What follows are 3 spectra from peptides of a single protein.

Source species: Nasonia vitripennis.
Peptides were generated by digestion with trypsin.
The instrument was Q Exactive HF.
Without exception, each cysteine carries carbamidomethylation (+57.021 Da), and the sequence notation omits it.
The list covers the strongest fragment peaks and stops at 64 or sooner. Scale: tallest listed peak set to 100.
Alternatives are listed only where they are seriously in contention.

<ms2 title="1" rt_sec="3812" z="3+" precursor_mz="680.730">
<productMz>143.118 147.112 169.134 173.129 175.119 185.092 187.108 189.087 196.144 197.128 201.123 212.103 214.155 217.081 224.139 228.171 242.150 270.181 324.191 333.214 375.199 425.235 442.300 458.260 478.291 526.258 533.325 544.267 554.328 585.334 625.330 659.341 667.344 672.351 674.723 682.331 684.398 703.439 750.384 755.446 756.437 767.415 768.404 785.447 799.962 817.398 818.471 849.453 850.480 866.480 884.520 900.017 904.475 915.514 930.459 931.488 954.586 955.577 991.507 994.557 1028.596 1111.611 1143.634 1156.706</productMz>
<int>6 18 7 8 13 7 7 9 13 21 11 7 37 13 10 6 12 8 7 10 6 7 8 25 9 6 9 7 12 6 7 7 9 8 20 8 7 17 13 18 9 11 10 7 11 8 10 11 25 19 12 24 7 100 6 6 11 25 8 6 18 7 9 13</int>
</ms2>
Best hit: QIVTNQTVKIPDGLTVSVK
Confidence in the match: confident, 99%
Also possible: nothing close
Peak identities: 147.112 (y1) | 333.214 (y3) | 533.325 (y5) | 703.439 (y7) | 818.471 (y8) | 915.514 (y9) | 458.260 (y9++) | 1028.596 (y10) | 1156.706 (y11) | 799.962 (y15++) | 850.480 (y16++) | 900.017 (y17++) | 242.150 (b2) | 228.171 (y2-H2O) | 224.139 (b2-H2O) | 324.191 (b3-NH3) | 425.235 (b4-NH3) | 667.344 (b6-NH3) | 767.415 (b7-H2O) | 866.480 (b8-H2O) | 994.557 (b9-H2O) | 554.328 (b10-H2O++) | 214.155 (a2) | 674.723 (prec-H2O+++) | 173.129 (internal VT-CO) | 187.108 (internal VS) | 201.123 (internal VT) | 442.300 (internal TVKI)

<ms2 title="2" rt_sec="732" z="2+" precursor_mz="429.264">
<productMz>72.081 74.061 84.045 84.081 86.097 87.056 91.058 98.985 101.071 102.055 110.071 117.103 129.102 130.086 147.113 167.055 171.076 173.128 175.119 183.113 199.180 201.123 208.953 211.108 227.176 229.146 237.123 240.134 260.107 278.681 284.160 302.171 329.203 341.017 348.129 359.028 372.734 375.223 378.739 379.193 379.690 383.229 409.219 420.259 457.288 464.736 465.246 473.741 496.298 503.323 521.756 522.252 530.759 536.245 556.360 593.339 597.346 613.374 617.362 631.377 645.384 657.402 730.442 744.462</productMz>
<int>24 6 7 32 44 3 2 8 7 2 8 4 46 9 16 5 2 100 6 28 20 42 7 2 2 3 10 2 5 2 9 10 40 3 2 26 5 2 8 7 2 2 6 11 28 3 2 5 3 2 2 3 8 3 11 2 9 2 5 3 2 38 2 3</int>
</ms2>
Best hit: TVTVKGPR
Confidence in the match: confident, 99%
Also possible: nothing close
Peak identities: 175.119 (y1) | 457.288 (y4) | 229.146 (y4++) | 556.360 (y5) | 278.681 (y5++) | 657.402 (y6) | 329.203 (y6++) | 378.739 (y7++) | 201.123 (b2) | 302.171 (b3) | 183.113 (b2-H2O) | 284.160 (b3-H2O) | 383.229 (b4-H2O) | 74.061 (a1) | 173.128 (a2) | 420.259 (prec-H2O++) | 72.081 (Imm-V) | 84.081 (Imm-K-NH3)

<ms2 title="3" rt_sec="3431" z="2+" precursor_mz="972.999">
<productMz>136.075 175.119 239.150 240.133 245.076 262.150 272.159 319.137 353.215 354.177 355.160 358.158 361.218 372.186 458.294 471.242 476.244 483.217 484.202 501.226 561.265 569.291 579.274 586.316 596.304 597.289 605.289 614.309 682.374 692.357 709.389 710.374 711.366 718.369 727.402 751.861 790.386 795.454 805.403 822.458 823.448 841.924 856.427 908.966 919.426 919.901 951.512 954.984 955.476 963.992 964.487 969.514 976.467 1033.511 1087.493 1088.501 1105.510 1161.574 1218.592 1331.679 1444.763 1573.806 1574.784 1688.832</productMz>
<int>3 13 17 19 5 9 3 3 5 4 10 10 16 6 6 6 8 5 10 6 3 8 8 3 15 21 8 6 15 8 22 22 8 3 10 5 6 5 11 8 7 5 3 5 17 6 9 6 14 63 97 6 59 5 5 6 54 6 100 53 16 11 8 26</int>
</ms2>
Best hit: QKDELILEGNSLEDVSR
Confidence in the match: confident, 99%
Also possible: nothing close
Peak identities: 175.119 (y1) | 262.150 (y2) | 361.218 (y3) | 476.244 (y4) | 605.289 (y5) | 718.369 (y6) | 805.403 (y7) | 976.467 (y9) | 1105.510 (y10) | 1218.592 (y11) | 1331.679 (y12) | 1444.763 (y13) | 1573.806 (y14) | 1688.832 (y15) | 908.966 (y16++) | 372.186 (b3) | 501.226 (b4) | 614.309 (b5) | 727.402 (b6) | 969.514 (b8) | 1087.493 (y10-H2O) | 239.150 (b2-H2O) | 240.133 (b2-NH3) | 354.177 (b3-H2O) | 355.160 (b3-NH3) | 483.217 (b4-H2O) | 484.202 (b4-NH3) | 596.304 (b5-H2O) | 597.289 (b5-NH3) | 709.389 (b6-H2O) | 710.374 (b6-NH3) | 823.448 (b7-NH3) | 951.512 (b8-H2O) | 586.316 (a5) | 963.992 (prec-H2O++) | 964.487 (prec-NH3++) | 245.076 (internal DE) | 358.158 (internal DEL) | 471.242 (internal DELI) | 1088.501 (y10-H2O isotope)

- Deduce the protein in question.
  Large ribosomal subunit protein uL6 (A0A7M7TBN8).

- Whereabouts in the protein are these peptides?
  QIVTNQTVKIPDGLTVSVK (3-21), TVTVKGPR (24-31), QKDELILEGNSLEDVSR (138-154).

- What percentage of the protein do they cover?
  23% (44 of 190 residues).